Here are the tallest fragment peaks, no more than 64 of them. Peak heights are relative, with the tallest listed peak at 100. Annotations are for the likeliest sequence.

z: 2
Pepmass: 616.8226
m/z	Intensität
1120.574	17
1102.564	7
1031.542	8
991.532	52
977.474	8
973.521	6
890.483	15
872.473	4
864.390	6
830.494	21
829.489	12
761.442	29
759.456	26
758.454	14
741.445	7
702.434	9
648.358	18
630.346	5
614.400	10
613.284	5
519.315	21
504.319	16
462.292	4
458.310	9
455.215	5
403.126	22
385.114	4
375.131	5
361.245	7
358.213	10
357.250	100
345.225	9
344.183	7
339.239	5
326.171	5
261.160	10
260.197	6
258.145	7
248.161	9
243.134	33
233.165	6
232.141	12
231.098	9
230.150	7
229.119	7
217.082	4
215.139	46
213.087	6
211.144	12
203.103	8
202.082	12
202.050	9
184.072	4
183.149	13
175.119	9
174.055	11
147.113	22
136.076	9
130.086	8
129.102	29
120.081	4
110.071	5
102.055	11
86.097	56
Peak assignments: [(86.10, "imm(L/I)"), (175.12, "y(1)"), (184.07, "b(2)-H2O"), (202.08, "b(2)"), (232.14, "y(2)"), (345.23, "y(3)"), (458.31, "y(4)"), (614.40, "y(6)"), (758.45, "y(8)"), (829.49, "y(9)")]
Assignment: SNW(+15.99)AGSGVIIGR (0.99)
Chemical formula: C53H85N17O17
Calculated monoisotopic mass: 1231.6309 Da
Mass error: -0.2 ppm
Cleavages seen: 8 of 11
Neutral mass: 1231.631 Da
Order not shown by the fragments: S1-N2, G5-S6, G7-V8

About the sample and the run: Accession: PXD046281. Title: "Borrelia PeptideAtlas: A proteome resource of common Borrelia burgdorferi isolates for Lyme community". Source organism: Borreliella burgdorferi. Experimental condition: run type: fraction series; strain: B31-5A4; extract: total proteome, high pH reversed-phase fractionation; fraction: fraction 8.